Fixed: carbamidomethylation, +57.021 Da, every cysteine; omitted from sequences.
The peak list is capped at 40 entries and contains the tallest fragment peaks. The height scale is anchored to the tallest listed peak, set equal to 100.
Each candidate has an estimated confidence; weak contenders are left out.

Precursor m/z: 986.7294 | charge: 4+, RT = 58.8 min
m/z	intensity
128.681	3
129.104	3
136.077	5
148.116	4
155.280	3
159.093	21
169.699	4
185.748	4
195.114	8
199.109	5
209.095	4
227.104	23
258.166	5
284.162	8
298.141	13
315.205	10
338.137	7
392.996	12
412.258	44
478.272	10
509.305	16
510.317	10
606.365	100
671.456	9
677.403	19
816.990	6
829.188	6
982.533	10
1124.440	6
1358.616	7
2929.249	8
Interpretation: GLEPPEEEKNPYKEVYTDMWVEPEAAAYAPPPPAK as its M+1 isotope
P(correct): 60%
Neutral mass: 3942.888 Da (M+1 peak)
Fragment matches:
315.205,y3+
412.258,y4+
606.365,y6+
677.403,y7+
982.533,y10+
129.104,y1-H2O+
195.114,int. PP
199.109,int. EP-CO
209.095,int. EP-H2O
227.104,int. EP
298.141,int. PEA
136.077,imm(Y)
159.093,imm(W)

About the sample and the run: The sample material stems from Homo sapiens. Proteolysis: trypsin. Fragmented by HCD.